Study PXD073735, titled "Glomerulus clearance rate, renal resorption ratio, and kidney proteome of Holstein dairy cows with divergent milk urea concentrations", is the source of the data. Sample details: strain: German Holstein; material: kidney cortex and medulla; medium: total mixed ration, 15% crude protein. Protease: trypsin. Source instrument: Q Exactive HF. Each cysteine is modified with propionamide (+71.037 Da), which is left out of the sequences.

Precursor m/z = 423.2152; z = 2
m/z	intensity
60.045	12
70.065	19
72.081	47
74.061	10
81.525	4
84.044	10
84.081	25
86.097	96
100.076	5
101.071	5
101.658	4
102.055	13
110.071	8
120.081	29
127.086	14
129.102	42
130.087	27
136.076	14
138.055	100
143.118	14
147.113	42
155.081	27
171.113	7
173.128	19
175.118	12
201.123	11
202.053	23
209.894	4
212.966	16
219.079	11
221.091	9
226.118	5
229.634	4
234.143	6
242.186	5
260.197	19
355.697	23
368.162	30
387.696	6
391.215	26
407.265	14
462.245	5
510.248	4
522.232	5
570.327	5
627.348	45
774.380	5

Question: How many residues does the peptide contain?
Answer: The peptide is 7 residues long.

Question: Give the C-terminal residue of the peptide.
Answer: Residue: lysine (K).

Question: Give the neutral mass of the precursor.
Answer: 844.416 Da, found by subtracting 1.00728 from the m/z and multiplying the difference by 2.

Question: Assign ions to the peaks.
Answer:
147.113 y1 +K
260.197 y2 +L
407.265 y3 +F
570.327 y4 +Y
627.348 y5 +G
774.380 y6 +M[Oxidation]
387.696 y6^2
219.079 b2 +AM[Oxidation]
129.102 y1-18
130.087 y1-17
242.186 y2-18
355.697 y6-64^2
155.081 b2-64
522.232 b5-64
391.215 precursor-64^2
368.162 GYF internal
84.081 imm K-17
86.097 imm L/I
120.081 imm F
136.076 imm Y

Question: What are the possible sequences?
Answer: {"AM[Oxidation]GYFLK": "99%"}

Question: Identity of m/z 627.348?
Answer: What appears at m/z 627.348 is y5, namely the last 5 residues (GYFLK), charge 1+.

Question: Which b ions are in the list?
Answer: b2.